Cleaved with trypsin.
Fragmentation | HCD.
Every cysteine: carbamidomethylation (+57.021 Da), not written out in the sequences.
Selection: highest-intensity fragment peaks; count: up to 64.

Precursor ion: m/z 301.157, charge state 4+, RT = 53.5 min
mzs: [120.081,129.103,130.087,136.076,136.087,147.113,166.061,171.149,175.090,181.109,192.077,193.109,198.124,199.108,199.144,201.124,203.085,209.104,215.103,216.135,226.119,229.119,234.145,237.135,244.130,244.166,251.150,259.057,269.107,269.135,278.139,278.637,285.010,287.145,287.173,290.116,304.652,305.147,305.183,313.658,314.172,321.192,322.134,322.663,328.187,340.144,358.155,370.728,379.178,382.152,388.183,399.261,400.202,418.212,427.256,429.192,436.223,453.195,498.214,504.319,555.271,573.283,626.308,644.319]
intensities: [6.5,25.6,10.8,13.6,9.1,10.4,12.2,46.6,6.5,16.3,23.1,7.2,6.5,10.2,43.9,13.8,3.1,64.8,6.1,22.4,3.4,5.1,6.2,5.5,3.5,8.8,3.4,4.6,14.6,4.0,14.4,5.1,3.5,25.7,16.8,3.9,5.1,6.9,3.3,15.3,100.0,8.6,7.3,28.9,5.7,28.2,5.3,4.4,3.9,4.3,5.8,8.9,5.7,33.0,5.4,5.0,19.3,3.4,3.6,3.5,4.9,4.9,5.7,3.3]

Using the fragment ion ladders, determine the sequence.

The 4+ precursor ion, m/z 301.157, has neutral mass 1200.599 Da.

The y series is read from the C-terminus and starts from water plus a proton (19.018):
y1 147.113: +128.095 = K
y2 234.145: +87.032 = S
y3 305.183: +71.038 = A
y4 436.223: +131.040 = M
y5 573.283: +137.060 = H
y6 644.319: +71.036 = A
What remains between the final y ion and the whole peptide (MH+)? 557.29 = an unresolved gap

Series: b; read from: N-terminus; start: a proton (1.007):
b2 199.144: +198.137 = tentatively V + V
b3 314.172: +115.028 = D
b4 427.256: +113.084 = L/I

Given the precursor mass, the b ion at 427.256 and the y ion at 644.319 break bonds that are 131.04 apart: M

From these steps alone: (198.137 Da)DLMAHMASK. Read L as L or I.

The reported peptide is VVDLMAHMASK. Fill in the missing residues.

- VV: calculated 198.137, observed 198.137
Peptide mass: 1200.600 Da (calculated).

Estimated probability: 0.99
Marked peaks:
* 129.103 = y1-H2O
* 130.087 = y1-NH3
* 147.113 = y1
* 171.149 = a2
* 175.090 = MA-CO internal
* 181.109 = AH-CO internal
* 199.144 = b2
* 201.124 = DL-CO internal
* 203.085 = MA internal
* 209.104 = AH internal
* 215.103 = VD internal
* 216.135 = y2-H2O
* 229.119 = DL internal
* 234.145 = y2
* 269.107 = HM internal
* 278.139 = y5-H2O(2+)
* 287.145 = y5(2+)
* 287.173 = y3-H2O
* 290.116 = MAS internal
* 305.183 = y3
* 313.658 = y6-H2O(2+)
* 314.172 = b3
* 322.663 = y6(2+)
* 328.187 = VDL internal
* 340.144 = MAH internal
* 379.178 = y7-H2O(2+)
* 388.183 = y7(2+)
* 399.261 = a4
* 418.212 = y4-H2O
* 427.256 = b4
* 436.223 = y4
* 555.271 = y5-H2O
* 573.283 = y5
* 626.308 = y6-H2O
* 644.319 = y6